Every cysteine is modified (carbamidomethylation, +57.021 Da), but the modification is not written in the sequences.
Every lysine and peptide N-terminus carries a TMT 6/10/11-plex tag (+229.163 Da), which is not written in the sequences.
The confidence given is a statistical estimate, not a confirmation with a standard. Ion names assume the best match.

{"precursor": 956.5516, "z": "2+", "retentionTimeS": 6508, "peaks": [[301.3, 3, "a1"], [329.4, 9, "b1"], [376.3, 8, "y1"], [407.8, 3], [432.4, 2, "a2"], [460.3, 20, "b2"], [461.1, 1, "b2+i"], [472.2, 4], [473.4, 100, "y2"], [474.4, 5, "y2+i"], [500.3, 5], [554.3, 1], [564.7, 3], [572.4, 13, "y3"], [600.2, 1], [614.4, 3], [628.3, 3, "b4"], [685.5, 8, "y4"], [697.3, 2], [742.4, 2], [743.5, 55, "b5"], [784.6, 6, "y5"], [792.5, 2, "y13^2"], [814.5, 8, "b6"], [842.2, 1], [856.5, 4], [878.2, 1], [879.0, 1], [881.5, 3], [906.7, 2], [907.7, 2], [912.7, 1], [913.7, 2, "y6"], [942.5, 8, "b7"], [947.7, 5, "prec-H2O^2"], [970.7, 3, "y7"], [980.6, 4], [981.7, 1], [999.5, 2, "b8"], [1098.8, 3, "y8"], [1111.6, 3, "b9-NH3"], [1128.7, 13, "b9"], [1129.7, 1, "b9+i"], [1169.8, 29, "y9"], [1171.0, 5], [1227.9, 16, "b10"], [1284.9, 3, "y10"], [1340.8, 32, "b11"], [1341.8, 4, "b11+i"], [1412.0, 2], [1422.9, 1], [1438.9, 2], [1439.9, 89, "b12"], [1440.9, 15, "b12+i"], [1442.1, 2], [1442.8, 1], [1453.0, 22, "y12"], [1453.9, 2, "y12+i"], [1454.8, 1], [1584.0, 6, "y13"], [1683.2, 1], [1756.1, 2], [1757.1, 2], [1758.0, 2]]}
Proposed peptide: VMPADAQGEVLVPK - 99%
Mods: only the fixed ones
Molecular formula: C80[13C]8H148N18[15N]2O24S
Theoretical neutral mass: 1911.0905 Da
Precursor mass error: -1.0 ppm
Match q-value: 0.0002
From protein: NADPH-dependent oxidoreductase (PAPYR_896, A0ABQ8UXJ1)
Protein's organism: Paratrimastix pyriformis
Precursor neutral mass: 1911.089 Da
Order not fixed by the main ion series: P3-A4

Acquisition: The biological source of the sample is Paratrimastix pyriformis. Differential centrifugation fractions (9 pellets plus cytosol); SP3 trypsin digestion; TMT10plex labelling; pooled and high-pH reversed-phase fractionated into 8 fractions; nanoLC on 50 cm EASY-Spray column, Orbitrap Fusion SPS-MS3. Conditions of this sample: material: cells; tmt channels: differential centrifugation subcellular fractions (LOPIT). Cleavage enzyme: trypsin. The instrument in this experiment was Orbitrap Fusion; ions were fragmented by CID. Fragment tolerance: 0.5 m/z.